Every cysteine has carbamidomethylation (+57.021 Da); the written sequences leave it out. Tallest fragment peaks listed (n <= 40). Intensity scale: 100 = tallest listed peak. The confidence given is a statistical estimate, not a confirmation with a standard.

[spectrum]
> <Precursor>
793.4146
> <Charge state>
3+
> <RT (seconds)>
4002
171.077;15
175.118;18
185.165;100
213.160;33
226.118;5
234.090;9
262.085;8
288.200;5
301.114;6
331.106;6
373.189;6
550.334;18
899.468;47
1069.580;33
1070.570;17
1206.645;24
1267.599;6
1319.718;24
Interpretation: VICTSVNDAVLHGLPHDYVLR
Reliability: good, 90%
Mods: only the fixed ones | Chemical formula: C105H168N30O31S | Calculated mass: 2377.2213 Da | Intensity explained: 87% | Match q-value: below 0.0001 | Neutral mass: 2377.222 Da | Stretches of unproven order: V1-I2, T4-V10, G13-L14, P15-D17, Y18-V19
Marked peaks: y(1) 175.12, a(2) 185.17, b(2) 213.16, int. CT-CO 234.09, int. CT 262.09, y(2) 288.20, int. NDA 301.11, b(3) 373.19, y(4) 550.33, y(7) 899.47, y(9) 1069.58, y(10) 1206.65, y(11) 1319.72

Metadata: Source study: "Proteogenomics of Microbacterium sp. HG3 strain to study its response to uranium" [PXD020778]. Species sampled: Microbacterium sp. Recorded for this sample: strain: HG3. Proteins were proteolysed with trypsin. The instrument was Q Exactive HF.